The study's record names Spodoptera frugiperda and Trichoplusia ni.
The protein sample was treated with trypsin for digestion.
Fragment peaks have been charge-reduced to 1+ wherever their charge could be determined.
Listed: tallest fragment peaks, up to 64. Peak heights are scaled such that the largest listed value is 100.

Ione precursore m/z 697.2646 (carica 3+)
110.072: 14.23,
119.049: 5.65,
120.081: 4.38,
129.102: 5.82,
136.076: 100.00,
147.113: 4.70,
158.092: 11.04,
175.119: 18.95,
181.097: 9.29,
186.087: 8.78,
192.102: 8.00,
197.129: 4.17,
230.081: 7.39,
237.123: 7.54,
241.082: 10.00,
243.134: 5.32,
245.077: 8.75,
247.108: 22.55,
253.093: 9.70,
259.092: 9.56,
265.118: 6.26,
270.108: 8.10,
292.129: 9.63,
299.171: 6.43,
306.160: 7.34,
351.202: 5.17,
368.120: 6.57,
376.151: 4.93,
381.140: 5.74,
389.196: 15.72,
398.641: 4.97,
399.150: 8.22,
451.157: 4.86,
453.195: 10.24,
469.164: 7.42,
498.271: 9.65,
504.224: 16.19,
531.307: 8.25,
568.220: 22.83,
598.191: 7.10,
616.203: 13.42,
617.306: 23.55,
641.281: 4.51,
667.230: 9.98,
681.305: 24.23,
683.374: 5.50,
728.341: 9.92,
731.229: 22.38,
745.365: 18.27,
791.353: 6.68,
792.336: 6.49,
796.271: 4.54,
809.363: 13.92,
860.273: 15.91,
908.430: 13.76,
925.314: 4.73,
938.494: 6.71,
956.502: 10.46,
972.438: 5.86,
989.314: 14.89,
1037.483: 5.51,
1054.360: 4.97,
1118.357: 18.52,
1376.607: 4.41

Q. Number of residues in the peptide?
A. 16 amino acid residues.

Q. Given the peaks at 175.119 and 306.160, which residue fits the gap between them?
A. The spacing comes out at 131.041. That corresponds to methionine (M), residue mass 131.040.

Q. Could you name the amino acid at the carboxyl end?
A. Arginine, symbol R.

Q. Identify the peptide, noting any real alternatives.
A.
#1 HDDTM(+15.99)DEEEYQLDM(+15.99)MR	85%
#2 HDDTM(+15.99)DEEEYQLDMM(+15.99)R	10%

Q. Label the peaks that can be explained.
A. {"110.072": "immonium H", "136.076": "immonium Y", "158.092": "y1-NH3", "175.119": "y1", "241.082": "internal EE-H2O", "245.077": "internal DE", "253.093": "b2", "259.092": "internal EE", "292.129": "internal YQ", "306.160": "y2", "368.120": "b3", "376.151": "internal LDM(+15.99)", "389.196": "y3-CH4SO", "451.157": "b4-H2O", "453.195": "y3", "469.164": "b4", "504.224": "y4-CH4SO", "568.220": "y4", "598.191": "b5-H2O", "616.203": "b5", "617.306": "y5-CH4SO", "667.230": "b6-CH4SO", "681.305": "y5", "731.229": "b6", "745.365": "y6-CH4SO", "791.353": "y6-H2O", "792.336": "y6-NH3", "796.271": "b7-CH4SO", "809.363": "y6", "860.273": "b7", "908.430": "y7-CH4SO", "925.314": "b8-CH4SO", "989.314": "b8", "1054.360": "b9-CH4SO", "1118.357": "b9"}

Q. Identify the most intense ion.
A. m/z 136.076 is labelled immonium Y, which refers to the immonium ion of tyrosine.